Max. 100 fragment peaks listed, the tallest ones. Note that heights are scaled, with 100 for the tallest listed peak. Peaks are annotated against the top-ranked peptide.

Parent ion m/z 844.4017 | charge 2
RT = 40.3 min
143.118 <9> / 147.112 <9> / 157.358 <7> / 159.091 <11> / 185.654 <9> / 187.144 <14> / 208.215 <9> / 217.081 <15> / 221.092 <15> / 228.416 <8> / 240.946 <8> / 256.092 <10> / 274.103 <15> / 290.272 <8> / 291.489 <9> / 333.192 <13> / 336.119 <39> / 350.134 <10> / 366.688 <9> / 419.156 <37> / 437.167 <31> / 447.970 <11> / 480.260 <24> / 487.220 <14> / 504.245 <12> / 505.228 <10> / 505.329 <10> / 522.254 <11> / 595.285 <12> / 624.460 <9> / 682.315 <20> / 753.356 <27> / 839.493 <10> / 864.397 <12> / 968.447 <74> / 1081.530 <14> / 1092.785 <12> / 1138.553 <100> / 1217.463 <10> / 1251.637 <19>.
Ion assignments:
| m/z | ion |
|---|---|
| 147.112 | y1 +K |
| 333.192 | y2 +W |
| 480.260 | y3 +F |
| 595.285 | y4 +D |
| 682.315 | y5 +S |
| 753.356 | y6 +A |
| 968.447 | y8 +SQ |
| 1081.530 | y9 +I |
| 1138.553 | y10 +G |
| 1251.637 | y11 +I |
| 221.092 | b2 +YG |
| 336.119 | b3 +D |
| 437.167 | b4 +T |
| 419.156 | b4-H2O |
| 217.081 | int. DT |
| 256.092 | int. GDT-H2O |
| 274.103 | int. GDT |
| 350.134 | int. SDF |
| 159.091 | W immonium |
Sequence: YGDTIGISQASDFWK, very strong, 99%
Modifications: none
Theoretical neutral mass: 1686.7890 Da
Precursor mass error: -0.1 ppm
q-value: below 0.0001
Taxon: Flavobacterium johnsoniae
Precursor neutral mass: 1686.789 Da

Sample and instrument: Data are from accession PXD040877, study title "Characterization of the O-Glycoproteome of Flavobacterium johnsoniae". Organism: Flavobacterium johnsoniae UW101. Sample details: strain: UW101; extract: SDS-PAGE gel bands, trypsin digest. The digesting enzyme was trypsin. Acquisition instrument: Orbitrap Fusion Lumos.